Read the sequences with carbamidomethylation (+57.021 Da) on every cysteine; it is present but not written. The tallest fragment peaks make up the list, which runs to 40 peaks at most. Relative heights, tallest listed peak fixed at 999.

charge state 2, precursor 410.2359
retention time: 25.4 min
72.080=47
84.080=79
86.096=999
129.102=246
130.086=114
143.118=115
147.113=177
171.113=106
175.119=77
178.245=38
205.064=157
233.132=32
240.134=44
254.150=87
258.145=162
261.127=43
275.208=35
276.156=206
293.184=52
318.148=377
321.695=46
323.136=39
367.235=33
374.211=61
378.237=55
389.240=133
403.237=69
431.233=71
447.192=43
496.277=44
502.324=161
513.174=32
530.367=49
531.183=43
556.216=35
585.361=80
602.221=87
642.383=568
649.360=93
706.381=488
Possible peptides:
- LGM(ox)LIEK (prob. 50%)
- LGM(ox)LLEK (prob. 50%)
The sequence fits with Ile and with Leu.
Measured neutral mass: 818.457 Da
Marked peaks (first sequence):
86.10,imm. L/I
642.38,y6-CH4SO
706.38,y6
318.15,b3
129.10,y1-H2O
276.16,y2
147.11,y1
258.15,y2-H2O
502.32,y4
205.06,int(GM(ox))
389.24,y3
143.12,a2
130.09,y1-NH3
171.11,b2
649.36,y5
254.15,b3-CH4SO
585.36,y5-CH4SO
84.08,imm. K-NH3
431.23,b4
403.24,a4
374.21,int(M(ox)LI)
378.24,precursor-CH4SO++
261.13,int(M(ox)L)
367.24,b4-CH4SO
233.13,int(M(ox)L-CO)

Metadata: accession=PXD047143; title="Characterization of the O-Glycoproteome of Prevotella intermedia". Species: Prevotella intermedia ATCC 25611 = DSM 20706. The enzyme used for digestion was trypsin. The data come from Orbitrap Fusion Lumos.